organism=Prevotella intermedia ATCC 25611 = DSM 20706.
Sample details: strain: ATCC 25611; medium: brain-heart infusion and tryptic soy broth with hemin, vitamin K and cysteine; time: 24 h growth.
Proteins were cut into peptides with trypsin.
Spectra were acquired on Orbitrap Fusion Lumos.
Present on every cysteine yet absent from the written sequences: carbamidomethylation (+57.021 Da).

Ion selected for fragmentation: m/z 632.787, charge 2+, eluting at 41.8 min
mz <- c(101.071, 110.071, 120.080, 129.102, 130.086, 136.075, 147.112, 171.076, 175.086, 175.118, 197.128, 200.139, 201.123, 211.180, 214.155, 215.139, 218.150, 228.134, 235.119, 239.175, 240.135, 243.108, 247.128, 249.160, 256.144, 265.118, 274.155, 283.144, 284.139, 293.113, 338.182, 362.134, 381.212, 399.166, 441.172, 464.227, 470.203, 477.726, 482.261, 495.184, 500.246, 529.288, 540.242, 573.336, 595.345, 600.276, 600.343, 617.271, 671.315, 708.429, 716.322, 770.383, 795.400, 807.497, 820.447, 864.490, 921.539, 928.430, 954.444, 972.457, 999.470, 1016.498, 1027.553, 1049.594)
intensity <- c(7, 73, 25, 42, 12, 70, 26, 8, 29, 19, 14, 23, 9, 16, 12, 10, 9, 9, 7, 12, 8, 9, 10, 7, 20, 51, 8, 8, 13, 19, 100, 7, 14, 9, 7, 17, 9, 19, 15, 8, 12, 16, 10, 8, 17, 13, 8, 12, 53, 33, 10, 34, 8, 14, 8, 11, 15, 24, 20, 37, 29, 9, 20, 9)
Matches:
  YEW[+15.9949]VAFDYR [90%]
PTMs: oxidation on W3; Formula: C61H77N13O17; Share of listed intensity explained: 38%; Backbone bonds with an ion: 6 of 8; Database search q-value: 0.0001
Fragment matches: {"immonium F": 120.080, "immonium Y": 136.075, "y(1)": 175.118, "a(2)": 265.118, "b(2)": 293.113, "y(2)": 338.182, "y(7)-18^2": 477.726, "b(3)": 495.184, "y(4)": 600.276, "y(5)": 671.315, "y(6)": 770.383, "y(7)-18": 954.444, "y(7)": 972.457}